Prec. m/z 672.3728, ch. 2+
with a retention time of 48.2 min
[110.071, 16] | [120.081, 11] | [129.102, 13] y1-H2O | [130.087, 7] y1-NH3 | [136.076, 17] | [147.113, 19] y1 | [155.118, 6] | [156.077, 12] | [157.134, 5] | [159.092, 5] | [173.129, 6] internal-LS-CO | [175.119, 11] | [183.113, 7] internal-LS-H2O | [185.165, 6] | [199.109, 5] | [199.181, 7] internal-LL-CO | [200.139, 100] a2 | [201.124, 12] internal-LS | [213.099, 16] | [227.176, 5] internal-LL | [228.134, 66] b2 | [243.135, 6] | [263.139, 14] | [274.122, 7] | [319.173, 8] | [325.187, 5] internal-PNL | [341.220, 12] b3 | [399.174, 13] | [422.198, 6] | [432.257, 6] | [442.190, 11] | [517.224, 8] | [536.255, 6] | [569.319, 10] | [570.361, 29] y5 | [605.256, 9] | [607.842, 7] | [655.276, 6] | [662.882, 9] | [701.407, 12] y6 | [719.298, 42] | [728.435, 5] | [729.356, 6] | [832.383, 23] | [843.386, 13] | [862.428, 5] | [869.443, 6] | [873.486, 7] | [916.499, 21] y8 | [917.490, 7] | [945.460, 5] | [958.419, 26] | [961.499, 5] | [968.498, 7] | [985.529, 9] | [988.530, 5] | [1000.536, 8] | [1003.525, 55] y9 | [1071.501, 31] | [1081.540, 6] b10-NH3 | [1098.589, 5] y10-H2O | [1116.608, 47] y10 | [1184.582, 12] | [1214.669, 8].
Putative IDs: {"(+57.02)-GLLSSQMPNLVK": "55%", "anything else": "45%"}
Observed mass: 1342.731 Da

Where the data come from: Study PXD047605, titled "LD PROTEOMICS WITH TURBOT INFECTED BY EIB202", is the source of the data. Organism: Scophthalmus maximus. Sample conditions: material: liver lipid droplets; time: 48 hours post-injection; treatment: PBS injection (control). Protein cleavage by trypsin. Fragmentation was carried out by HCD, with Q Exactive HF as the instrument.